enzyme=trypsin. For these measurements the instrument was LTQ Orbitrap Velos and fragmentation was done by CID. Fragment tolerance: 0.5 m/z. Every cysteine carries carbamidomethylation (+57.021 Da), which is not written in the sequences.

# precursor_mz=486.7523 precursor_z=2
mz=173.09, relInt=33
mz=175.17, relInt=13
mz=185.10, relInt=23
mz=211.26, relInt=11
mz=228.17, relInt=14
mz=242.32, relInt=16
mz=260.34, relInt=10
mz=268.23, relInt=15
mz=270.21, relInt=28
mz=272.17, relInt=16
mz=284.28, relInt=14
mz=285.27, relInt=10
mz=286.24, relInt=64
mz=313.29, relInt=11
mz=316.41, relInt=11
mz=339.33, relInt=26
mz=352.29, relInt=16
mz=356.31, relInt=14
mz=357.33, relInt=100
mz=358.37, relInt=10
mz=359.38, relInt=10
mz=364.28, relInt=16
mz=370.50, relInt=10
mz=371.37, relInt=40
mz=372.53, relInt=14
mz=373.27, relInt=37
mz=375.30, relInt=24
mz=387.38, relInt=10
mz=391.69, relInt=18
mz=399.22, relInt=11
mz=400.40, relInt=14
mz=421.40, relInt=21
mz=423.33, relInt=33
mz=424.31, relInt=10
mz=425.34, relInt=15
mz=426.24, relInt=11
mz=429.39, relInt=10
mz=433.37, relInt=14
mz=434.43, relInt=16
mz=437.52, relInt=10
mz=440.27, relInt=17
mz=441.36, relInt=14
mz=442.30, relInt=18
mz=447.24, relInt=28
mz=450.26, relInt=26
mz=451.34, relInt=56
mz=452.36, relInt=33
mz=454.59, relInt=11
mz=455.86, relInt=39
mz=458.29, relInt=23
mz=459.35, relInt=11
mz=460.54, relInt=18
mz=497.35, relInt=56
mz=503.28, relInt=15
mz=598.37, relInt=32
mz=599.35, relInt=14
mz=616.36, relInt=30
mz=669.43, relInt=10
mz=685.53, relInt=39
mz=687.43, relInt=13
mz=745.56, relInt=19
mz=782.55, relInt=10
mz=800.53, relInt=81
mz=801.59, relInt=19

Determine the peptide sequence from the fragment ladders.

The precursor ion at m/z 486.7523 carries charge 2+, so its neutral mass is 971.490 Da.

y series, read from the C-terminus, beginning at water plus a proton (19.018):
y? 185.10: +166.08 = a gap (residues unknown)
y? 286.24: +101.14 = T
y? 357.33: +71.09 = A
y? 598.37: +241.04 = a gap, perhaps K/Q + L/I
y? 685.53: +87.16 = S
y? 800.53: +115.00 = D
Gap between the last y ion and the whole peptide (MH+): 171.97 = a gap, perhaps A + T, or D + G

From a start of one proton (1.007), the b ions read from the N-terminal end:
b2 173.09: +172.08 = a gap, perhaps A + T, or D + G
b4 375.30: +202.21 = a gap, perhaps A + M, or D + S, or T + T
b5 503.28: +127.98 = K/Q
b6 616.36: +113.08 = L/I
b7 687.43: +71.07 = A
What is left from the last b ion to MH+ less water: 267.06 = a gap (residues unknown)

So far the sequence reads (172.08 Da)DS(K/Q)LAT(166.08 Da), with masses in place of the unread parts. Each L may be isoleucine.

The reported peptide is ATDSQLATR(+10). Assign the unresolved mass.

Gap 172.08 -> AT (172.085)
Gap 166.08 -> R(+10) (166.109)
Peptide mass: 971.491 Da (calculated).

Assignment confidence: 0.99
What each peak is: 173.09 b2, 185.10 y1, 268.23 y2-H2O, 270.21 b3-H2O, 286.24 y2, 357.33 y3, 358.37 y3 iso1, 375.30 b4, 451.34 y8++, 503.28 b5, 598.37 y5, 616.36 b6, 669.43 b7-H2O, 685.53 y6, 687.43 b7, 800.53 y7, 801.59 y7 iso1